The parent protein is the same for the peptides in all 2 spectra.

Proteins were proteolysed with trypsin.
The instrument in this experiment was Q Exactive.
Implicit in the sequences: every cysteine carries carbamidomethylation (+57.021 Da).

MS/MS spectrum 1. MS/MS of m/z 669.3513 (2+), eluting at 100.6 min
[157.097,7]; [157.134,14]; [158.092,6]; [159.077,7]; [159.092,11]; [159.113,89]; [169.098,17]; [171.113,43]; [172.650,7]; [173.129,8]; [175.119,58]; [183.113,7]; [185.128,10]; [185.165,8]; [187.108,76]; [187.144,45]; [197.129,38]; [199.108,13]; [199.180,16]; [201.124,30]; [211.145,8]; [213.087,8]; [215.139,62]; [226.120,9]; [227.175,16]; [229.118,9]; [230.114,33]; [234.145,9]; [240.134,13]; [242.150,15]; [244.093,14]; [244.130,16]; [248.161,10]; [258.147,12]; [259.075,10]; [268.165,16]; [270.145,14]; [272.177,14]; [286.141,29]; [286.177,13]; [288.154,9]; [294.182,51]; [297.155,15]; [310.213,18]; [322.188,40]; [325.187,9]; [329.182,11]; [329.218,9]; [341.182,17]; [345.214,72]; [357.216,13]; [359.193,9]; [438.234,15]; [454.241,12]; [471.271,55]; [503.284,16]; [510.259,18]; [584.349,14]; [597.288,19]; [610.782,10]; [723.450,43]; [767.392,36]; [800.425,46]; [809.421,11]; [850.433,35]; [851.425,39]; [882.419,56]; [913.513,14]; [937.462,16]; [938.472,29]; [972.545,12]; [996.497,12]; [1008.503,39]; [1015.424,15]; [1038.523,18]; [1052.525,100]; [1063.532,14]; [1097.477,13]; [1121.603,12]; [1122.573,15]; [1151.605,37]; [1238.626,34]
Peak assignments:
y2 +FK	294.182
y4 +SE	510.259
y5 +S	597.288
y7 +VA	767.392
y8 +D	882.419
y10 +GL	1052.525
y11 +V	1151.605
y12 +S	1238.626
b2 +VS	187.108
b3 +V	286.177
b2-18	169.098
b3-18	268.165
b4-18	325.187
a2	159.113
int SVG-18	226.120
int VAS-18	240.134
int SVG	244.130
int VAS	258.147
int GLD	286.141
int SVGL	357.216
Likeliest peptide: VSVGLDVASSEFK, probability 99%
Likely interfering peptide: LTIASPSDLGFSK [z=2] - b2 215.139, y2 234.145, y4 438.234, y8 850.433, y9 937.462, y10 1008.503

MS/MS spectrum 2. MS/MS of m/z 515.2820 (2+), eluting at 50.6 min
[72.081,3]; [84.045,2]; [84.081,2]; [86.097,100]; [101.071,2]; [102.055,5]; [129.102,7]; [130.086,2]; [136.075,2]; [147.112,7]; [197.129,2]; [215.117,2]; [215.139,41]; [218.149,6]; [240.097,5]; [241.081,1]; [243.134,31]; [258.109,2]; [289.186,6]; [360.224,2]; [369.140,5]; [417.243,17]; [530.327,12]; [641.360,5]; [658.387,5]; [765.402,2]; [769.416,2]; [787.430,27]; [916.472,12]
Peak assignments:
y1 +K	147.112
y2 +A	218.149
y3 +A	289.186
y4 +A	360.224
y5 +G	417.243
y6 +L	530.327
y7 +Q	658.387
y8 +E	787.430
y9 +E	916.472
b2 +IE	243.134
y1-18	129.102
y1-17	130.086
y7-17	641.360
y8-18	769.416
a2	215.139
int EQ-18	240.097
int EQ	258.109
immonium E-18	84.045
immonium K-17	84.081
immonium L/I	86.097
immonium Q	101.071
immonium E	102.055
Likeliest peptide: IEEQLGAAAK, probability 99%

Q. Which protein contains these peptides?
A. phosphopyruvate hydratase (ENO1, B8BZT5, Thalassiosira pseudonana).

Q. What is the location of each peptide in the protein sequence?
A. VSVGLDVASSEFK (238-250), IEEQLGAAAK (418-427).

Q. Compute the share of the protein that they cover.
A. They cover 23 of 440 residues (5%).